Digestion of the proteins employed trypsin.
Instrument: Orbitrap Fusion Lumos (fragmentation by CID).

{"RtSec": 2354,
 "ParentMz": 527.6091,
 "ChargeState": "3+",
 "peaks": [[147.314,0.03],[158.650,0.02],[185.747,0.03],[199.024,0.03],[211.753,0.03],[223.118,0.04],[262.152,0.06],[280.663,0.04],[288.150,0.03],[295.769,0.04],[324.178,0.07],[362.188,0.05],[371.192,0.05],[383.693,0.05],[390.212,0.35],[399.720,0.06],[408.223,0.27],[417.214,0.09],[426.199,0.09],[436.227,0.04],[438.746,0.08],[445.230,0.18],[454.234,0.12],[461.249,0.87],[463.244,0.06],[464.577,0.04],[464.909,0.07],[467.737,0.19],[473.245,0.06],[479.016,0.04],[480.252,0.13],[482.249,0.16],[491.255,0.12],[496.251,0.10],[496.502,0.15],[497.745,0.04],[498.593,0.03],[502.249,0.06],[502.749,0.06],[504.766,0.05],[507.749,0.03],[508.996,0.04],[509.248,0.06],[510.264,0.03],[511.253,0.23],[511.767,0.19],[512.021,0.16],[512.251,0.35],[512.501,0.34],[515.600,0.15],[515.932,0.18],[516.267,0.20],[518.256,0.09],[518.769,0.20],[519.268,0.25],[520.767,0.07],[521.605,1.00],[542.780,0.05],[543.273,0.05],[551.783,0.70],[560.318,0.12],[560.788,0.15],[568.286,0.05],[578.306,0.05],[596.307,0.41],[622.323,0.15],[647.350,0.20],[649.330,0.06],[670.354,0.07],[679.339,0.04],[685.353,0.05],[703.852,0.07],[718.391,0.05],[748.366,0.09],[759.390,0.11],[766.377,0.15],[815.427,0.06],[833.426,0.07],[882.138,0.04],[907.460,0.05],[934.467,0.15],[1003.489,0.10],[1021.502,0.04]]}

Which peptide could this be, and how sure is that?
  GPSPSPVGSPASVAQSR 99%

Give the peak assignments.
262.152 (y2) | 280.663 (y5++) | 324.178 (y6++) | 390.212 (y3) | 408.223 (y8++) | 426.199 (b5) | 461.249 (y4) | 480.252 (y10++) | 521.605 (precursor-H2O+++) | 560.318 (y5) | 622.323 (b7) | 647.350 (y6) | 670.354 (y14++) | 679.339 (b8) | 718.391 (y7) | 748.366 (b9-H2O) | 766.377 (b9) | 934.467 (b11) | 1003.489 (b12-H2O) | 1021.502 (b12)

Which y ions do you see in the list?
y2, y3, y4, y5, y6, y7, y8, y10 and y14.

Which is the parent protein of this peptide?
AT-rich interactive domain-containing protein 1A (Arid1a, A2BH40), residues 695 to 711.

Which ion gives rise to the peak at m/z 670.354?
Ion: y14++. m/z: 670.354. Corresponds to the last 14 residues (PSPVGSPASVAQSR), charge 2+.